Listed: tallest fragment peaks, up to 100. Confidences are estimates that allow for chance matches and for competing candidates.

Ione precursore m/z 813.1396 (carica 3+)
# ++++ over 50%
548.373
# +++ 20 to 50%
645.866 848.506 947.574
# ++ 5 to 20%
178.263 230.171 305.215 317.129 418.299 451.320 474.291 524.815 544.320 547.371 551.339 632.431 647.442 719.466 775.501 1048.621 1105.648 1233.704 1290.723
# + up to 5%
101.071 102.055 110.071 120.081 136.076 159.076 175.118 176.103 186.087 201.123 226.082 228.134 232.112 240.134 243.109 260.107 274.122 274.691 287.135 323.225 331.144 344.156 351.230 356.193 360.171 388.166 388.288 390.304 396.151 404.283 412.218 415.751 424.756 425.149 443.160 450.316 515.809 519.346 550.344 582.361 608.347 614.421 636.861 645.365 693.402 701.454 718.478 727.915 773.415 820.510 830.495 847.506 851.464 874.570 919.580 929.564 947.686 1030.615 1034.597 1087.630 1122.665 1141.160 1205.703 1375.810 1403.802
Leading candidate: [+304.2071]-LTLSEVTGQGLC[+57.0215]VGAVPK[+304.2071] [99%]
Mods: a TMTpro tag on the N-terminus, carbamidomethylation on C12 and a TMTpro tag on K18; Error: +2.6 ppm; Intensity explained: 68%; Bonds covered: 17 of 17
Peak assignments: y1 = 451.320 | y2 = 548.373 | y2++ = 274.691 | y3 = 647.442 | y4 = 718.478 | y5 = 775.501 | y6 = 874.570 | y7 = 1034.597 | b1 = 418.299 | b2 = 519.346 | b3 = 632.431 | b4 = 719.466 | b5 = 848.506 | b6 = 947.574 | b7 = 1048.621 | b8 = 1105.648 | b9 = 1233.704 | b10 = 1290.723 | b11 = 1403.802 | y4-NH3++ = 351.230 | y14-NH3++ = 851.464 | b3-H2O = 614.421 | b4-H2O = 701.454 | b5-H2O = 830.495 | b6-H2O = 929.564 | b7-H2O = 1030.615 | b8-H2O = 1087.630 | a1 = 390.304 | a5 = 820.510 | a6 = 919.580 | a9 = 1205.703 | a11 = 1375.810 | int(TG) = 159.076 | int(GQ) = 186.087 | int(LS) = 201.123 | int(VGA) = 228.134 | int(C[+57.0215]V-CO) = 232.112 | int(GQG) = 243.109 | int(C[+57.0215]V) = 260.107 | int(LC[+57.0215]) = 274.122 | int(TGQ) = 287.135 | int(C[+57.0215]VG) = 317.129 | int(GLC[+57.0215]) = 331.144 | int(TGQG) = 344.156 | int(GQGL) = 356.193 | int(C[+57.0215]VGA) = 388.166 | imm(Q) = 101.071 | imm(E) = 102.055 | cleaved tag = 305.215

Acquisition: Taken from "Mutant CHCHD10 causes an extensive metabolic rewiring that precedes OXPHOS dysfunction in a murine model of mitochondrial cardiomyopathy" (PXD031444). The biological source of the sample is Mus musculus. Sample conditions: material: heart. Peptides were produced with trypsin as the protease. Instrument used: Orbitrap Fusion Lumos. Fragmentation used: HCD.